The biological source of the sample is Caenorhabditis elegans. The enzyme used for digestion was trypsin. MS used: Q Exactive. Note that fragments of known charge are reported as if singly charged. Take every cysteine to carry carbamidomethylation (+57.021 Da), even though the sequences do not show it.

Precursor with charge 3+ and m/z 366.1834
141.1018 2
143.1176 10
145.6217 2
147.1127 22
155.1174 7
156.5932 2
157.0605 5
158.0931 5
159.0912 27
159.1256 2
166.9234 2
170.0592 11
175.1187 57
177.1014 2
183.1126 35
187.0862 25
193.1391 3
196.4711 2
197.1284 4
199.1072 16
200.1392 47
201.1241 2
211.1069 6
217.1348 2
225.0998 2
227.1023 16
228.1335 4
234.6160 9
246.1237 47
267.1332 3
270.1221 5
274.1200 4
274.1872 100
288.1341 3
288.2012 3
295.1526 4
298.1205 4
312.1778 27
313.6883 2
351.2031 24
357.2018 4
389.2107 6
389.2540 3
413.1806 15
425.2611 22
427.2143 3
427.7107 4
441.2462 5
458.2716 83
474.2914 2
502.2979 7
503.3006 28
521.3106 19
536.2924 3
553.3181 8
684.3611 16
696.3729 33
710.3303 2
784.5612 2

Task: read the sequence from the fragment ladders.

Given a precursor m/z of 366.1834 and a charge of 3+, the neutral mass equals 1095.528 Da.

Beginning at water plus a proton (19.018), read the y ions from the C-terminus:
y1 175.1187: +156.1009 = R
y2 312.1778: +137.0591 = H
y3 425.2611: +113.0833 = L/I
y4 553.3181: +128.0570 = Q
y5 684.3611: +131.0430 = M
Subtracting the last y ion from MH+: 412.17 = a stretch of undetermined residues

b series (read from the N-terminus; start 1.007, a proton):
b2 227.1023: +226.0950 = a gap, perhaps E + P
b3 413.1806: +186.0783 = W

Reading, N- to C-terminus: [gap 226.0950]WMQLHR (unresolved stretches are given as masses). L = Leu or Ile.

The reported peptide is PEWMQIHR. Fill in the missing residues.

226.0950 = PE (calculated 226.095)
Whole peptide: calculated 1095.528 Da, measured 1095.528.

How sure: 0.99
Peak identities:
m/z 175.1187: y1 +R
m/z 312.1778: y2 +H
m/z 156.5932: y2 2+
m/z 425.2611: y3 +I
m/z 553.3181: y4 +Q
m/z 684.3611: y5 +M
m/z 227.1023: b2 +PE
m/z 413.1806: b3 +W
m/z 158.0931: y1-NH3
m/z 295.1526: y2-NH3
m/z 536.2924: y4-NH3
m/z 427.2143: y6-NH3 2+
m/z 199.1072: a2
m/z 159.0912: Imm-W